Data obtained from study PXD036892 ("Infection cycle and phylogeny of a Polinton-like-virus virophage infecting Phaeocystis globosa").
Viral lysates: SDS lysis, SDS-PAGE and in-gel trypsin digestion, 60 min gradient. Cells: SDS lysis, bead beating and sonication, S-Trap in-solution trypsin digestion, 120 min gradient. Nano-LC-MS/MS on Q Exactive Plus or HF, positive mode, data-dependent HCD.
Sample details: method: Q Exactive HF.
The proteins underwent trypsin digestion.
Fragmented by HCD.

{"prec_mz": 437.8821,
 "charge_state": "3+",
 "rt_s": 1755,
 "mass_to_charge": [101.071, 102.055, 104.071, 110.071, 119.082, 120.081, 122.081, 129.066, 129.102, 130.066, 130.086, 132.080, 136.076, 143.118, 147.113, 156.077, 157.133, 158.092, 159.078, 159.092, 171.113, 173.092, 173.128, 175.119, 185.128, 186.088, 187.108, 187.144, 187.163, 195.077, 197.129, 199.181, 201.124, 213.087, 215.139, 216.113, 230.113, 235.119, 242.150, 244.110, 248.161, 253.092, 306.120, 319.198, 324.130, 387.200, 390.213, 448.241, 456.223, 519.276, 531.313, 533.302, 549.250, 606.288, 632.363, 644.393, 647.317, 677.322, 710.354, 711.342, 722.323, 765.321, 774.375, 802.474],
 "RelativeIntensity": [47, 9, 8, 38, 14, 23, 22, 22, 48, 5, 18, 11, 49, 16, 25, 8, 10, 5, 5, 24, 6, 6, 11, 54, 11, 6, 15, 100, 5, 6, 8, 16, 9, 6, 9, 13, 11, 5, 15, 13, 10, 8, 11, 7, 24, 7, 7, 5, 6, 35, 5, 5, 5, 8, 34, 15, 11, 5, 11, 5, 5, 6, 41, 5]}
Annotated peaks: none made
Leading candidate: not identified